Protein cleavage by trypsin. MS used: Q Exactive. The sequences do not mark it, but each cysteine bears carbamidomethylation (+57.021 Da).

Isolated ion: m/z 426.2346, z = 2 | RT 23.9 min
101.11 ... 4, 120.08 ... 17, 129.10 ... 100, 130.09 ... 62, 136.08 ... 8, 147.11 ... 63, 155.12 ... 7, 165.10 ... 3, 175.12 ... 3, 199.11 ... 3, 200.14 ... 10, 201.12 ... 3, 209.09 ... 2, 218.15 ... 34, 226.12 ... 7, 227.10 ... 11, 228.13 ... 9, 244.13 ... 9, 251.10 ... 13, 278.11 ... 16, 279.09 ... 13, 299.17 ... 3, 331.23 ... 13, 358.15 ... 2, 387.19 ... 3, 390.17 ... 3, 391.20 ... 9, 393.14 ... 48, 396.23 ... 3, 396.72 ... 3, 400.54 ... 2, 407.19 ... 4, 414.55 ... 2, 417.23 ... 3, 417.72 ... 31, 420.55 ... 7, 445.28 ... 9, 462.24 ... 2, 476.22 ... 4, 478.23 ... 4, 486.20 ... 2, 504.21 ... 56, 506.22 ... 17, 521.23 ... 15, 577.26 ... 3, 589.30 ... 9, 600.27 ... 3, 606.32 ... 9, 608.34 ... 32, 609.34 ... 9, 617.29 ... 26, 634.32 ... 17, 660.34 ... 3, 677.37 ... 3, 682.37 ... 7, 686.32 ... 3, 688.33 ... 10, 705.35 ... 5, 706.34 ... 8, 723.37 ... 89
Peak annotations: 147.11: y1; 218.15: y2; 331.23: y3; 445.28: y4; 608.34: y5; 723.37: y6; 244.13: b2; 407.19: b3; 521.23: b4; 634.32: b5; 705.35: b6; 129.10: y1-H2O; 130.09: y1-NH3; 200.14: y2-H2O; 201.12: y2-NH3; 706.34: y6-NH3; 226.12: b2-H2O; 227.10: b2-NH3; 390.17: b3-NH3; 504.21: b4-NH3; 617.29: b5-NH3; 688.33: b6-NH3; 101.11: a1; 606.32: a5; 677.37: a6; 417.23: precursor-H2O²⁺; 417.72: precursor-NH3²⁺; 228.13: int(NL); 278.11: int(YN); 299.17: int(NLA); 391.20: int(YNL); 393.14: int(DYN); 462.24: int(YNLA); 506.22: int(DYNL); 136.08: Y immonium
Peptide: KDYNLAK
Estimated confidence: confident
Alternatives: -
Modifications: none | Mass error: -0.3 ppm | Share of listed intensity explained: 85% | Order not shown by the fragments: none